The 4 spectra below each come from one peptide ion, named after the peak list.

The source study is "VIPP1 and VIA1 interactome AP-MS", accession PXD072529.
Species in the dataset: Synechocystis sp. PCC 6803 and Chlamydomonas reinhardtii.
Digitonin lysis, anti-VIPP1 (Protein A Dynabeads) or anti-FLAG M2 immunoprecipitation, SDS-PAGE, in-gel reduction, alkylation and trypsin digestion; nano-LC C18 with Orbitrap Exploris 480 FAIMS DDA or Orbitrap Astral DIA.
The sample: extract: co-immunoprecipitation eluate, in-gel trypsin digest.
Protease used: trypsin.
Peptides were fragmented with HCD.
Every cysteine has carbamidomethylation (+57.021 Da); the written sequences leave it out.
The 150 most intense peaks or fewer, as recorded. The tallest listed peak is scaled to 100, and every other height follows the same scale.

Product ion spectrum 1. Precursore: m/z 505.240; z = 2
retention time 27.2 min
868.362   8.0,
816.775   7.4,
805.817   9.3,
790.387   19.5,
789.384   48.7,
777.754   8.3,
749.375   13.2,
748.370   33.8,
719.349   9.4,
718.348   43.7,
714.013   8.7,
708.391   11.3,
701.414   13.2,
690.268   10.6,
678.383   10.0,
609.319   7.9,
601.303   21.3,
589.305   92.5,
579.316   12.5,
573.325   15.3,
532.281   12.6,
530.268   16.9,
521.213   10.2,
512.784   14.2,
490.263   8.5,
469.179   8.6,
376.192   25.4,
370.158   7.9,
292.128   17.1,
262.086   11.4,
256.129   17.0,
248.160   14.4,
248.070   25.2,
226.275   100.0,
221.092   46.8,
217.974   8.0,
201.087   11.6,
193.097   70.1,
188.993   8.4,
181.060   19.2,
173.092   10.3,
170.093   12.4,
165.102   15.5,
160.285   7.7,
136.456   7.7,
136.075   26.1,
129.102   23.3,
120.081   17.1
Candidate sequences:
* GYAEGGVGSGR: 99%
Calculated mass: 1008.4625 Da
Explained intensity: 44%
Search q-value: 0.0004
Assignments: y4 376.192; y6 +GV 532.281; y7 +G 589.305; y8 +E 718.348; y9 +A 789.384; b2 +GY 221.092; b3 +A 292.128; a2 193.097; int AE-CO 173.092; int AE 201.087; imm Y 136.075; y8 M+1 719.349; y9 M+1 790.387

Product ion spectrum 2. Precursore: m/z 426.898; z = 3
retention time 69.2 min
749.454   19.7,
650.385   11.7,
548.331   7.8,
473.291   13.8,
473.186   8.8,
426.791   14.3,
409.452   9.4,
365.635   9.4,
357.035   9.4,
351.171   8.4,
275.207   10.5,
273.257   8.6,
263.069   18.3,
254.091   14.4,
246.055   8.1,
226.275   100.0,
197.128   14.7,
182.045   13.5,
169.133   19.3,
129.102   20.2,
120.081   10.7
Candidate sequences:
* DM[+15.9949]APVVDFLKK: 99%
Calculated mass: 1277.6690 Da
Explained intensity: 30%
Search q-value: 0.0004
Assignments: y2 +KK 275.207; y5 +DFL 650.385; y6 +V 749.454; y8^2 +PV 473.291; b2 +DM[+15.9949] 263.069; y1-H2O 129.102; imm F 120.081

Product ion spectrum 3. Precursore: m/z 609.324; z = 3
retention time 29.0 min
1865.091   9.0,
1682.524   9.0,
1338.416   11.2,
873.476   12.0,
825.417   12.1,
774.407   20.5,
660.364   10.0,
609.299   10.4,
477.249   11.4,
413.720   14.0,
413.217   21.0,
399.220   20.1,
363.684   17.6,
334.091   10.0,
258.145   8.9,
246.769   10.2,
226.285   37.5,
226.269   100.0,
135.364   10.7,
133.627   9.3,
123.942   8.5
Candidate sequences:
* KAHLM[+15.9949]EVQVNGGTVAQK: 90%
Calculated mass: 1824.9516 Da
Explained intensity: 34%
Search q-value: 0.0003
Assignments: y7 660.364; y8 +N 774.407; y9 +V 873.476; b6^2 363.684; b7 +V 825.417; b7^2 413.217; b8^2 +Q 477.249; y2-NH3 258.145; b7^2 M+1 413.720

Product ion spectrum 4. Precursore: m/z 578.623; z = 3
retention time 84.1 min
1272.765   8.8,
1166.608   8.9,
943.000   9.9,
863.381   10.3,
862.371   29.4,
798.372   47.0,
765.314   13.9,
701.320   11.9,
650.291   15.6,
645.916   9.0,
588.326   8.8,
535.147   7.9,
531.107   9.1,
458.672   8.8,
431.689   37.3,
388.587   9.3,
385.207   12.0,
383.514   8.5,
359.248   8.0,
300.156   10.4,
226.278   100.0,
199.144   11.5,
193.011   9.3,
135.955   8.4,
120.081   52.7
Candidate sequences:
* VVADIVAGFPDDM[+15.9949]VNR: 90%
Calculated mass: 1732.8454 Da
Explained intensity: 54%
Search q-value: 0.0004
Assignments: y5 650.291; y6 +D 765.314; y7 +P 862.371; y7^2 431.689; b2 +VV 199.144; b4 +AD 385.207; y6-CH4SO 701.320; y7-CH4SO 798.372; int ADI 300.156; imm F 120.081; y7 M+1 863.381